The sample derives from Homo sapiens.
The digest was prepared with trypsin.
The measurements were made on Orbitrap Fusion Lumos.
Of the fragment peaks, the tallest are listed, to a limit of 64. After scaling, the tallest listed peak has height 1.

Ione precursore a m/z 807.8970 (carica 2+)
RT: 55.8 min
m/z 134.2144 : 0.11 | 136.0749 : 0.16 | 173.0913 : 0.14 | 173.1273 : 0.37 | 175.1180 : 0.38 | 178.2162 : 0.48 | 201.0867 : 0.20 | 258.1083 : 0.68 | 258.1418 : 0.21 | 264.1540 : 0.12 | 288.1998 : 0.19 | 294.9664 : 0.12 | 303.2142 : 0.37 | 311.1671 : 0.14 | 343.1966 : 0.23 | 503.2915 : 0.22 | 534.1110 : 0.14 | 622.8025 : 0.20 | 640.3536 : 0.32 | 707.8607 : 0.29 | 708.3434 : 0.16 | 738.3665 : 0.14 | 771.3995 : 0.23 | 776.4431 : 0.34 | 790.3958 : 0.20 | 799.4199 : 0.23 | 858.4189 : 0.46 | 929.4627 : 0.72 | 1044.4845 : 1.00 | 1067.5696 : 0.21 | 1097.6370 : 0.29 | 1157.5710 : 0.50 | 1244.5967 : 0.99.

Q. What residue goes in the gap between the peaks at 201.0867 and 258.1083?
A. It works out to 57.0216, which fits glycine (G) (residue mass 57.0215).

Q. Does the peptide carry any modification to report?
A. No modification to report.

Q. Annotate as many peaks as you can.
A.
y1	175.1180
y2	288.1998
y4	503.2915
y5	640.3536
y6	771.3995
y7	858.4189
y8	929.4627
y9	1044.4845
y10	1157.5710
y11	1244.5967
y11++	622.8025
y13++	707.8607
b2	201.0867
b3	258.1083
a2	173.0913
int(GLS)	258.1418

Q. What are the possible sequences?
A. AEGLSLDASMHSQLR, very strong

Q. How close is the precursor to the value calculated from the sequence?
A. We calculate m/z 807.8989, so the error is -2.3 ppm.